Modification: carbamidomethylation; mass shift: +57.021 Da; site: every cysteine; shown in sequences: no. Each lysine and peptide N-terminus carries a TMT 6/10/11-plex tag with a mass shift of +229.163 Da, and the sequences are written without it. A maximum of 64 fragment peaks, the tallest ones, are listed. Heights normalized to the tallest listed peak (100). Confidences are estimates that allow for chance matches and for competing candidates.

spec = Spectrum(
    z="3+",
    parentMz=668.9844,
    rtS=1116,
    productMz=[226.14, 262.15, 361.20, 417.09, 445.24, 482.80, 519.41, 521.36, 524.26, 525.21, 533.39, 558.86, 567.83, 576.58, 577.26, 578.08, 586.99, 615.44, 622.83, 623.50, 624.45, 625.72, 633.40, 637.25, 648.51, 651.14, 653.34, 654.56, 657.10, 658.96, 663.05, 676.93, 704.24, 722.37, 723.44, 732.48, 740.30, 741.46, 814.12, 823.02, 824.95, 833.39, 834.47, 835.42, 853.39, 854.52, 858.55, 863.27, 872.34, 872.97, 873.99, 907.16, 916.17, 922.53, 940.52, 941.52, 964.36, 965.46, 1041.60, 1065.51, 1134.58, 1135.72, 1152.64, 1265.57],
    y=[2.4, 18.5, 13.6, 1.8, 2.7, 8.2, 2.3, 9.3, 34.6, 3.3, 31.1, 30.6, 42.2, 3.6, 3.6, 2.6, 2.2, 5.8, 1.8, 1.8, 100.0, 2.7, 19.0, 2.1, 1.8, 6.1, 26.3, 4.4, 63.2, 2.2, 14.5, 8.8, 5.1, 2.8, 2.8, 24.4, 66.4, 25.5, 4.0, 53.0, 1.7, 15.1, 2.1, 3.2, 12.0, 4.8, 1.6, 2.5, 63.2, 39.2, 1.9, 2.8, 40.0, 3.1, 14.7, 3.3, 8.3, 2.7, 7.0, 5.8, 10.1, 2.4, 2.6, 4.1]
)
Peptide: SQSGDEMTSLSEYVSR
Probability: 0.99
Chemical formula: C79[13C]4H134N21[15N]O33S; Calculated monoisotopic mass: 2003.9309 Da; Precursor error: +0.2 ppm; From protein: Heat shock protein HSP 90-beta (HSP90AB1, P08238); Location: 460-475; Taxon: Homo sapiens; Measured neutral mass: 2003.931 Da; Order not fixed by the main ion series: S1-Q2, S3-D5
Peak annotations: 262.15 (y2), 361.20 (y3), 524.26 (y4), 653.34 (y5), 740.30 (y6), 853.39 (y7), 940.52 (y8), 1041.60 (y9), 521.36 (y9(2+)), 586.99 (y10(2+)), 445.24 (b2), 704.24 (b5), 833.39 (b6), 964.36 (b7), 482.80 (b7(2+)), 1065.51 (b8), 533.39 (b8(2+)), 1265.57 (b10), 633.40 (b10(2+)), 676.93 (b11(2+)), 823.02 (b13(2+)), 872.34 (b14(2+)), 916.17 (b15(2+)), 722.37 (y6-18), 835.42 (y7-18), 922.53 (y8-18), 567.83 (b9-18(2+)), 624.45 (b10-18(2+)), 732.48 (b12-18(2+)), 663.05 (prec-18(3+)), 525.21 (y4 isotope), 834.47 (b6 isotope), 854.52 (y7 isotope), 941.52 (y8 isotope), 965.46 (b7 isotope)

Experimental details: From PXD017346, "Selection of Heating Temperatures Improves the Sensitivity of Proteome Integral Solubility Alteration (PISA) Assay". The sample derives from Homo sapiens. Sample details: material: cell line lysate. Enzymatic digestion was performed using trypsin. The instrument in this experiment was Orbitrap Fusion; ions were fragmented by CID. Expect fragment mass errors of up to 0.5 m/z.